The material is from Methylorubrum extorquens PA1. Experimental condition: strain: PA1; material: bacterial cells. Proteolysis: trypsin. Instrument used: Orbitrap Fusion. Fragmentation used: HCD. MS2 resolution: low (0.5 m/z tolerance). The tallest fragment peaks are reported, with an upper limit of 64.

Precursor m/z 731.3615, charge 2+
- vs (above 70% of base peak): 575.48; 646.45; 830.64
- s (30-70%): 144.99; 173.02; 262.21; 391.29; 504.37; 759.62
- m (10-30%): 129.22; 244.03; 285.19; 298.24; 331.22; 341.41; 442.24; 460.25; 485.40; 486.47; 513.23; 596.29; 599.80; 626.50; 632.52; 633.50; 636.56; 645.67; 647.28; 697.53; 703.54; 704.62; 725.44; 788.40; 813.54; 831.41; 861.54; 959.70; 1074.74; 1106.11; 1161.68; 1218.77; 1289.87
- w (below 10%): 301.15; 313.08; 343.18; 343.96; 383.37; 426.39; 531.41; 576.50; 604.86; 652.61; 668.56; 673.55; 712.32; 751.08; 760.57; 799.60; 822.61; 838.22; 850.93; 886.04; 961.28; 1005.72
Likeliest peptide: TAAGSDEALAAIESR
Match confidence: 99%
Modified residues: none | Precursor mass error: -1.5 ppm | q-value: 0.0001 | Residues the ladder does not order: T1-A2, S14-R15
Ion assignments:
144.99	a2
173.02	b2
262.21	y2
301.15	b4
391.29	y3
485.40	b6-H2O
504.37	y4
575.48	y5
576.50	y5 isotope
632.52	b7
645.67	y13++
646.45	y6
647.28	y6 isotope
703.54	b8
759.62	y7
760.57	y7 isotope
813.54	y8-NH3
830.64	y8
959.70	y9
1074.74	y10
1161.68	y11
1218.77	y12
1289.87	y13